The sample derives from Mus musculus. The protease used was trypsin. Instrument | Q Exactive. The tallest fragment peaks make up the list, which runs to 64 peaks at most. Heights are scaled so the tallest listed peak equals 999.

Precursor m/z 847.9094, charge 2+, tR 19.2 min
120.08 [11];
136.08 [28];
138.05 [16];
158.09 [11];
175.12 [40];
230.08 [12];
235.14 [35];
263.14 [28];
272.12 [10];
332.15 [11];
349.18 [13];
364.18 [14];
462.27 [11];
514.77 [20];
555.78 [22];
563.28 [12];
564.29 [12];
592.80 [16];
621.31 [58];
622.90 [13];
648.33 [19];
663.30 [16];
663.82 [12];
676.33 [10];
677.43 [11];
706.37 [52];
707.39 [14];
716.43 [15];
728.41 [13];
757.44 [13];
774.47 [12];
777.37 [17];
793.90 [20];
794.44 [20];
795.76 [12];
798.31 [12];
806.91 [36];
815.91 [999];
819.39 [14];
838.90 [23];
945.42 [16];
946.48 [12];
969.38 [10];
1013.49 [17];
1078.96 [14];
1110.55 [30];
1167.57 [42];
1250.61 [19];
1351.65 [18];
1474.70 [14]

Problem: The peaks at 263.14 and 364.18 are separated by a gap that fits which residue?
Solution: Spacing 101.04 -> threonine (T), residue mass 101.05.

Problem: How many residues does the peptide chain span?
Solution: Peptide length = 14 residues.

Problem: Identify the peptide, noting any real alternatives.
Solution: VYTM[+15.9949]GPPREE[+57.0215]LSSR (prob. 0.85) / VYTM[+15.9949]GPPRE[+57.0215]ELSSR (prob. 0.05)
The site of the modification is ambiguous.

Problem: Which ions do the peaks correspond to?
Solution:
- 815.91: precursor-64^2+
- 1167.57: y10-17
- 175.12: y1
- 235.14: a2
- 1110.55: y9-17
- 263.14: b2
- 136.08: immonium Y
- 838.90: precursor-18^2+
- 555.78: y9-17^2+
- 648.33: y5
- 1013.49: y8-17
- 777.37: y6
- 592.80: y10^2+
- 364.18: b3
- 349.18: y3
- 564.29: y9^2+
- 462.27: y4
- 332.15: y3-17

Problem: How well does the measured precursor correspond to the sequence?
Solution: Calculated m/z 847.9120 implies an error of -3.0 ppm.

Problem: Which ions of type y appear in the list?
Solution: y1, y3, y4, y5, y6, y9 and y10.